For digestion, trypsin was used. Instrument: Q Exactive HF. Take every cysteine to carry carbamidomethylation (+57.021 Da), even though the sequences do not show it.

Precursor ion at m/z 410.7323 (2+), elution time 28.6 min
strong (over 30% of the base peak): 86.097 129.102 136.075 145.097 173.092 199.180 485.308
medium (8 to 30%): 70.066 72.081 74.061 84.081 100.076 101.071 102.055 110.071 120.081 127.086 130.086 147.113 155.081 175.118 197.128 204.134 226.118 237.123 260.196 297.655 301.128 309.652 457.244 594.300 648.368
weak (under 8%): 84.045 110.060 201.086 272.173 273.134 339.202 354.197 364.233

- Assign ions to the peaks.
  - y1 +K, 147.113
- y2 +L, 260.196
- y4 +PQ, 485.308
- y5 +Y, 648.368
- b2 +AT, 173.092
- y1-H2O, 129.102
- y1-NH3, 130.086
- b2-H2O, 155.081
- a2, 145.097
- int(PQ), 226.118
- int(PQL), 339.202
- imm P, 70.066
- imm T, 74.061
- imm Q-NH3, 84.045
- imm K-NH3, 84.081
- imm L/I, 86.097
- imm Q, 101.071
- imm Y, 136.075

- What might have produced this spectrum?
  {"ATYPQLK": "95%"}